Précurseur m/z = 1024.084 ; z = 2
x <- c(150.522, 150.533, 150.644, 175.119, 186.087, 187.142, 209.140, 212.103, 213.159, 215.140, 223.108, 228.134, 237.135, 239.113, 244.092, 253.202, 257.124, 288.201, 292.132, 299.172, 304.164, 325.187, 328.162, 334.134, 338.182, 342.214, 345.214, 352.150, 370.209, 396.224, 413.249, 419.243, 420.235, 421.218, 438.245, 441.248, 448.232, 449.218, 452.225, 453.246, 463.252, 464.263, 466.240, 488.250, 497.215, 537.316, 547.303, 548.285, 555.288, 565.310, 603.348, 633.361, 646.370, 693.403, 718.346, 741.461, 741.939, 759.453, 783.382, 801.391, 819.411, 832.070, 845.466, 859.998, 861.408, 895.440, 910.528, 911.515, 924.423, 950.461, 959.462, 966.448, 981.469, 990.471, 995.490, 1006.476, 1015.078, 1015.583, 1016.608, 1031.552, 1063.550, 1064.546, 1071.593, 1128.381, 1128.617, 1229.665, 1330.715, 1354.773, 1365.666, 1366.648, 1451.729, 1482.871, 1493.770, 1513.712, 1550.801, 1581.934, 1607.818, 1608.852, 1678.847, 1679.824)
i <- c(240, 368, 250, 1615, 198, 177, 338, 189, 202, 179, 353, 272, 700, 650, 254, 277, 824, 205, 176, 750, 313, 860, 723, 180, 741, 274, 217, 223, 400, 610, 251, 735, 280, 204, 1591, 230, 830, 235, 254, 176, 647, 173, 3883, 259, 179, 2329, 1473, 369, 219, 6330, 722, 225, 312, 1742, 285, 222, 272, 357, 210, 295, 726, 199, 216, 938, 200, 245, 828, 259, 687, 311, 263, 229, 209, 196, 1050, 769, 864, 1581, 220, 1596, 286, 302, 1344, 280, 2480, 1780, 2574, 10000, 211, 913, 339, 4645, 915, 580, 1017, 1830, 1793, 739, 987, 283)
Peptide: LNTHVKPLIWIESVIER
Conf.: 0.99
Not ruled out: none
Mods: none
Formula: C95H155N25O25
Cleavages seen: 10 of 16
Protein match: MHD domain-containing protein (NEMVEDRAFT_v1g162648, A7RTW3)
Organism: Nematostella vectensis
Neutral mass: 2046.153 Da
Residues the ladder does not order: L1-N2, P7-I9, I11-E12, S13-I15
What each peak is:
y1	175.119
internal-HV-CO	209.140
internal-VI	213.159
b2	228.134
internal-HV	237.135
internal-TH	239.113
y2	304.164
internal-THV	338.182
a4	438.245
b4-H2O	448.232
b4-NH3	449.218
internal-NTHV	452.225
b4	466.240
a5	537.316
b5-H2O	547.303
b5-NH3	548.285
b5	565.310
y5	603.348
b6	693.403
y12++	741.939
y7	845.466
y14++	859.998
y15++	910.528
prec-H2O++	1015.078
prec-NH3++	1015.583
y8	1031.552
y11	1354.773
y12	1482.871
y13	1581.934

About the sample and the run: The sample analysed here came from Nematostella vectensis. Digestion of the proteins employed trypsin. These are HCD spectra acquired on Q Exactive.